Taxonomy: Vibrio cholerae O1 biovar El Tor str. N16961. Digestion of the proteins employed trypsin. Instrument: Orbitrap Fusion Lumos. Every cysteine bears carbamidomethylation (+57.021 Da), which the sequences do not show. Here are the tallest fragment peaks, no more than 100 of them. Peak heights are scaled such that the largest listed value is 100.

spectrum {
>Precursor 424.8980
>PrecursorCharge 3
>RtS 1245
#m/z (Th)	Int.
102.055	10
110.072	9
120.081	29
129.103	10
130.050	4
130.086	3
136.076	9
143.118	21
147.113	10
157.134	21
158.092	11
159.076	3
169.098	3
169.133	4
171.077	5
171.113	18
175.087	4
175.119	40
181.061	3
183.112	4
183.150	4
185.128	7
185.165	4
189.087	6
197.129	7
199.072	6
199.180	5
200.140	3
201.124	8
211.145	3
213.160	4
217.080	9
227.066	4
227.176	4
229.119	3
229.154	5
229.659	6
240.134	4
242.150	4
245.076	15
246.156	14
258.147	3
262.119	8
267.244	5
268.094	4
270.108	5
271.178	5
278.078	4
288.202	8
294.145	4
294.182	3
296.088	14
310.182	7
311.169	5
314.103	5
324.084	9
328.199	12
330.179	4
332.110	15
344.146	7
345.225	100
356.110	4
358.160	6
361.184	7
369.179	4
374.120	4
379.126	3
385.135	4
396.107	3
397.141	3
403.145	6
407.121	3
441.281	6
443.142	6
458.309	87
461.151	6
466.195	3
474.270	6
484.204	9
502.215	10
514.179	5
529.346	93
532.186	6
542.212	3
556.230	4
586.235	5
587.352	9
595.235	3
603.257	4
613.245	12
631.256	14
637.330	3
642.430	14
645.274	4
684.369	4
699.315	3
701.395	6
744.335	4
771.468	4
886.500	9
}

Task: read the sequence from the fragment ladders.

The 3+ precursor ion, m/z 424.8980, has neutral mass 1271.672 Da.

y series, C-terminal residue first, counted from water plus a proton (19.018):
y1 175.119: +156.101 = R
y2 288.202: +113.083 = L/I
y3 345.225: +57.023 = G
y4 458.309: +113.084 = L/I
y5 529.346: +71.037 = A
y6 642.430: +113.084 = L/I
y7 771.468: +129.038 = E
y8 886.500: +115.032 = D
MH+ exceeds the last y ion by 386.18, corresponding to a gap (residues unknown)

b ions: N-terminus first, starting mass one proton (1.007):
b2 171.113: +170.106 = possibly A + V, or G + L/I (order not shown)
b3 258.147: +87.034 = S
b5 502.215: +244.068 = possibly D + E (order not shown)
b6 631.256: +129.041 = E
b7 744.335: +113.079 = L/I

The complement of y 886.500 lies 129.04 from b 258.147: E

So far the sequence reads {170.106}SEDELALGLR, with masses in place of the unread parts. Mass does not tell L from I, so L stands for either.

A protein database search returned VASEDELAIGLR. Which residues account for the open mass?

VA accounts for the 170.106 gap (calc. 170.106).
The whole peptide comes to 1271.672 Da, against 1271.672 measured.

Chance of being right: 99%
Fragment matches:
- 175.119: y1 +R
- 288.202: y2 +L
- 345.225: y3 +G
- 458.309: y4 +I
- 229.659: y4^2
- 529.346: y5 +A
- 642.430: y6 +L
- 771.468: y7 +E
- 886.500: y8 +D
- 171.113: b2 +VA
- 258.147: b3 +S
- 502.215: b5 +ED
- 631.256: b6 +E
- 744.335: b7 +L
- 158.092: y1-17
- 271.178: y2-17
- 328.199: y3-17
- 441.281: y4-17
- 240.134: b3-18
- 369.179: b4-18
- 484.204: b5-18
- 613.245: b6-18
- 143.118: a2
- 157.134: internal-LA-28
- 159.076: internal-AS
- 185.128: internal-LA
- 227.066: internal-ED-18
- 242.150: internal-AIG
- 245.076: internal-ED
- 332.110: internal-SED
- 356.110: internal-EDE-18
- 358.160: internal-DEL
- 374.120: internal-EDE
- 403.145: internal-ASED
- 461.151: internal-SEDE
- 102.055: imm. E